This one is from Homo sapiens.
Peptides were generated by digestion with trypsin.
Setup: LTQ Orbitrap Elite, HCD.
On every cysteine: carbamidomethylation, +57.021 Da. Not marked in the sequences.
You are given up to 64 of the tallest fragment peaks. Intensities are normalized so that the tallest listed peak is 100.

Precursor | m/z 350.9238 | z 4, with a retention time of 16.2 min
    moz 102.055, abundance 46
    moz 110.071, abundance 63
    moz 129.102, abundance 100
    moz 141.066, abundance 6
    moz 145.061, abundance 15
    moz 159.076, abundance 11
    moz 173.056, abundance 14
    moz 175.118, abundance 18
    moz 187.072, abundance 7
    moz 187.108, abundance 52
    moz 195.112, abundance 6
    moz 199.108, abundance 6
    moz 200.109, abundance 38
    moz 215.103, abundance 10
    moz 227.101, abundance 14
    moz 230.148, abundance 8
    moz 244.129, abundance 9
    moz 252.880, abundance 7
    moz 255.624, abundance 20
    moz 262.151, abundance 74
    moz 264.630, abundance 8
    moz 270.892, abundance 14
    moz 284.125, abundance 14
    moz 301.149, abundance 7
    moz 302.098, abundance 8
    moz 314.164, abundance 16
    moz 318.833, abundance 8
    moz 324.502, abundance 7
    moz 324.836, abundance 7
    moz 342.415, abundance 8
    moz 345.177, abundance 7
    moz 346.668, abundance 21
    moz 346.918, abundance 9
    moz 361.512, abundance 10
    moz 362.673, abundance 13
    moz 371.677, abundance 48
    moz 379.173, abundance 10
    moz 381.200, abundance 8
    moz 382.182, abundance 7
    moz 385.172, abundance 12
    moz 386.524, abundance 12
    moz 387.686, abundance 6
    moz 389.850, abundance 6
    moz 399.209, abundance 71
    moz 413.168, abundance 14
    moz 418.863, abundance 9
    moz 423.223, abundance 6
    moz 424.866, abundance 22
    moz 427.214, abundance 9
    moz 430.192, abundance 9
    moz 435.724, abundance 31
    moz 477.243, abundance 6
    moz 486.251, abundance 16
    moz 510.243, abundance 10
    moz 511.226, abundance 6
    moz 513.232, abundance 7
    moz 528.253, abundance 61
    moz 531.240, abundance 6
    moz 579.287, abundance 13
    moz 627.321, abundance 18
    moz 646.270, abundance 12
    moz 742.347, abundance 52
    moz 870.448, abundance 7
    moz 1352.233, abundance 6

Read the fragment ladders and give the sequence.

The precursor is at m/z 350.9238, its charge is 4+, and its neutral mass is 1399.666 Da.

The y-ion series, read from the C-terminus, with a start of 19.018 (water plus a proton):
y1 175.118: +156.100 = R
y2 262.151: +87.033 = S
y3 399.209: +137.058 = H
y4 528.253: +129.044 = E
y5 627.321: +99.068 = V
y6 742.347: +115.026 = D
y7 870.448: +128.101 = K
Spacing between the final y ion and MH+: 530.23 = a stretch of undetermined residues

b series, N-terminal residue first, counted from a proton (1.007):
b2 244.129: +243.122 = a gap consistent with D + K, or R + S
b3 301.149: +57.020 = G
b4 430.192: +129.043 = E
b5 531.240: +101.048 = T

Putting the steps together: [243.122]GETKDVEHSR. This is not a full sequence.

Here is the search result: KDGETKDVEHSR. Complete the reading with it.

243.122: KD, 243.122 by calculation
Whole peptide: calculated 1399.669 Da, measured 1399.666.

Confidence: 0.99
Labelled peaks:
* 102.055 = immonium E
* 110.071 = immonium H
* 145.061 = int DG-CO
* 159.076 = int GE-CO
* 173.056 = int DG
* 175.118 = y1
* 187.072 = int GE
* 187.108 = int DV-CO
* 200.109 = y3++
* 215.103 = int DV
* 227.101 = b2-NH3
* 230.148 = int TK
* 244.129 = b2
* 255.624 = y4-H2O++
* 262.151 = y2
* 264.630 = y4++
* 284.125 = b3-NH3
* 301.149 = b3
* 302.098 = int DGE
* 314.164 = y5++
* 324.502 = y8+++
* 324.836 = y8+++ iso1
* 345.177 = int TKD
* 346.668 = parent-NH3++++
* 346.918 = parent-NH3++++ iso1
* 362.673 = y6-H2O++
* 371.677 = y6++
* 379.173 = b7-NH3++
* 381.200 = y3-H2O
* 382.182 = y3-NH3
* 386.524 = y10+++
* 387.686 = b7++
* 399.209 = y3
* 413.168 = b4-NH3
* 424.866 = y11+++
* 427.214 = y7-NH3++
* 430.192 = b4
* 435.724 = y7++
* 477.243 = y8-H2O++
* 486.251 = y8++
* 510.243 = y4-H2O
* 511.226 = y4-NH3
* 513.232 = b5-H2O
* 528.253 = y4
* 531.240 = b5
* 579.287 = y10++
* 627.321 = y5
* 742.347 = y6
* 870.448 = y7